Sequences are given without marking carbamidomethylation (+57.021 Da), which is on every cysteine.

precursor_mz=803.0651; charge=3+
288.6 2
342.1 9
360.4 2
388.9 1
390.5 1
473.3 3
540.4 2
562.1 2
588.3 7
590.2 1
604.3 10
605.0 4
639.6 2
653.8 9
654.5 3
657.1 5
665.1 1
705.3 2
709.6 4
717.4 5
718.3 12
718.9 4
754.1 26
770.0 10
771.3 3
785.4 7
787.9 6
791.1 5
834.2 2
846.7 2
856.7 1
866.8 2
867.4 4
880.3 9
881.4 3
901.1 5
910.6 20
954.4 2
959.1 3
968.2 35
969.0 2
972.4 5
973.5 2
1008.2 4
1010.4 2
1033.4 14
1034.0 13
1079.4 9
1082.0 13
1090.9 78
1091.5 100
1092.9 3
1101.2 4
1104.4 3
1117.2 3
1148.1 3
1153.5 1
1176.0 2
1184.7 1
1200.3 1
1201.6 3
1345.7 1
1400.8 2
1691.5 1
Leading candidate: [+26.0157]-SLDMDSIIAEVKAQYEDIANR (probable)
Modified residues: an acetaldehyde adduct on the N-terminus | Calculated monoisotopic mass: 2406.1737 Da | Precursor error: -0.1 ppm | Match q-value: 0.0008 | Source protein: Keratin, type II cytoskeletal 8 (KRT8, P05787) | Location: 253-273 | Species: Homo sapiens
Fragment ions: 1090.9 = y19++ | 968.2 = y17++ or b17++ | 754.1 = y13++ | 910.6 = y16++ or b16++ | 1033.4 = y18++ | 1082.0 = y19-H2O++ | 718.3 = y12++ | 604.3 = y10++ | 880.3 = y7+ | 653.8 = y11++ | 342.1 = b3+ | 1079.4 = y9+ | 717.4 = y6+ | 972.4 = b9+ | 657.1 = b6-H2O+ | 867.4 = y15++ | 1008.2 = y8+ | 881.4 = y7+ isotope | 1117.2 = b20++ | 540.4 = y9++ | 973.5 = b9+ isotope

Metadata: Species: Homo sapiens. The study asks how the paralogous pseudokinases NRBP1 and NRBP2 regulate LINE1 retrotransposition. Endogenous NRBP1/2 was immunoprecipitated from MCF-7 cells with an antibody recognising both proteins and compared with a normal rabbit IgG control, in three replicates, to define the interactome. Recorded for this sample: strain: MCF-7; material: cells; extract: immunoprecipitate, in-gel trypsin digest. Proteins were digested with trypsin. Expect fragment mass errors of up to 0.5 m/z.